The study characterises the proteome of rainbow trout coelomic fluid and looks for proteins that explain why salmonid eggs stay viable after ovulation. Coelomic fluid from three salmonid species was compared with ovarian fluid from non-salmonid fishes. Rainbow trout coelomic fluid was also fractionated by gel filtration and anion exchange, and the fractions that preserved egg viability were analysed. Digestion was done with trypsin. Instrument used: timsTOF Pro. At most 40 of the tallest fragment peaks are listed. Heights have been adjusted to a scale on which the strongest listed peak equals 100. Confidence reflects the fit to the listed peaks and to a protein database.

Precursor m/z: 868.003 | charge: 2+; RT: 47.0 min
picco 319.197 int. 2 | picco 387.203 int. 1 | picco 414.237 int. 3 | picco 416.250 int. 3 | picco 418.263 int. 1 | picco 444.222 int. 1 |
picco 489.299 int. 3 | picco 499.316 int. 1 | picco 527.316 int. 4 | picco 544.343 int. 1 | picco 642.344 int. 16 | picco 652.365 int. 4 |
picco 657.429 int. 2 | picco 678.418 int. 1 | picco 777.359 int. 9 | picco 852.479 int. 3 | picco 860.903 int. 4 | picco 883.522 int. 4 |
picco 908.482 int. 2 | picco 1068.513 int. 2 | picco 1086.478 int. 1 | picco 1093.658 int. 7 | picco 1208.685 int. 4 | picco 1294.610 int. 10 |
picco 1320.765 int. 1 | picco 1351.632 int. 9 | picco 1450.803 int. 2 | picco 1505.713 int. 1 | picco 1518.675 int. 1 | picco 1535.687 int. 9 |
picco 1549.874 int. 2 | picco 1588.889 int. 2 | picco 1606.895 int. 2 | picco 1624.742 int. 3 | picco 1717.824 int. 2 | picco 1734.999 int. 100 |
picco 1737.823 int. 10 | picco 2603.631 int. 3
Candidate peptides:
1. GKVEIDPLPEIKPATK	0.99
PTMs: none
Backbone bonds with an ion: 11 of 15
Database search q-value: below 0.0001
Stretches of unproven order: G1-K2, P7-L8, P9-E10, A14-T15
Annotated peaks:
picco 319.197 int. 2 = y3 | picco 387.203 int. 1 = ? | picco 414.237 int. 3 = b4 | picco 416.250 int. 3 = y4 | picco 418.263 int. 1 = ? | picco 444.222 int. 1 = ? |
picco 489.299 int. 3 = ? | picco 499.316 int. 1 = ? | picco 527.316 int. 4 = b5 | picco 544.343 int. 1 = y5 | picco 642.344 int. 16 = b6 | picco 652.365 int. 4 = ? |
picco 657.429 int. 2 = y6 | picco 678.418 int. 1 = PLPEIK internal | picco 777.359 int. 9 = ? | picco 852.479 int. 3 = b8 | picco 860.903 int. 4 = ? | picco 883.522 int. 4 = y8 |
picco 908.482 int. 2 = ? | picco 1068.513 int. 2 = ? | picco 1086.478 int. 1 = ? | picco 1093.658 int. 7 = y10 | picco 1208.685 int. 4 = y11 | picco 1294.610 int. 10 = ? |
picco 1320.765 int. 1 = ? | picco 1351.632 int. 9 = ? | picco 1450.803 int. 2 = y13 | picco 1505.713 int. 1 = ? | picco 1518.675 int. 1 = ? | picco 1535.687 int. 9 = ? |
picco 1549.874 int. 2 = y14 | picco 1588.889 int. 2 = b15 | picco 1606.895 int. 2 = ? | picco 1624.742 int. 3 = ? | picco 1717.824 int. 2 = ? | picco 1734.999 int. 100 = precursor |
picco 1737.823 int. 10 = ? | picco 2603.631 int. 3 = ?